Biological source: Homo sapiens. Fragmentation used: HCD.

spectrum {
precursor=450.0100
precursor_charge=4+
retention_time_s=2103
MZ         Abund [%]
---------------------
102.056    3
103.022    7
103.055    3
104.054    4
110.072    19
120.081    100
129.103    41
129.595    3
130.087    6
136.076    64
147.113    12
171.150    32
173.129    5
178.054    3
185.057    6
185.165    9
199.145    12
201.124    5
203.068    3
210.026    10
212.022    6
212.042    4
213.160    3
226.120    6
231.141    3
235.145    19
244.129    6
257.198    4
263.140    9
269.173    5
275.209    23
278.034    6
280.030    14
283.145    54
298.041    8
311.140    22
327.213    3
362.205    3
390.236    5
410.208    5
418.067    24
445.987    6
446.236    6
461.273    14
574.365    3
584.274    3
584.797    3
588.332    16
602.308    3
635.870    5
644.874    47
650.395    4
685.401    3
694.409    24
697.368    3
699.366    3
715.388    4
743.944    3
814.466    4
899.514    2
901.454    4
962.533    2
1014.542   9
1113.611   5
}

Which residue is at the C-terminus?
K, lysine.

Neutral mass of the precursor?
First m/z − 1.00728, then × 4: 1796.011 Da.

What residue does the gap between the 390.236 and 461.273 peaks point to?
Subtraction gives 71.037, which matches the residue mass of alanine (A) (71.037).

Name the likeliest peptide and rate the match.
* FYVVLGRPGFSIADKK [99%]

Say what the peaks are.
147.113 = y1, 275.209 = y2, 390.236 = y3, 461.273 = y4, 231.141 = y4 2+, 962.533 = y9, 588.332 = y11 2+, 644.874 = y12 2+, 694.409 = y13 2+, 743.944 = y14 2+, 311.140 = b2, 410.208 = b3, 129.103 = y1-H2O, 130.087 = y1-NH3, 257.198 = y2-H2O, 129.595 = y2-NH3 2+, 635.870 = y12-H2O 2+, 685.401 = y13-H2O 2+, 283.145 = a2, 171.150 = int(VV-CO), 173.129 = int(SI-CO), 185.165 = int(VL-CO), 199.145 = int(VV), 201.124 = int(SI), 213.160 = int(VL), 235.145 = int(YV-CO), 244.129 = int(DK), 263.140 = int(YV), 327.213 = int(LGR), 120.081 = F immonium, 136.076 = Y immonium

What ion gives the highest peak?
At m/z 120.081 the ion is F immonium, which denotes the immonium ion of phenylalanine.

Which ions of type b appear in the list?
b2 and b3.

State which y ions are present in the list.
y1, y2, y3, y4, y9, y11, y12, y13 and y14.

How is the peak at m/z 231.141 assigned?
The ion y4 2+ accounts for m/z 231.141: the last 4 residues (ADKK), charge 2+.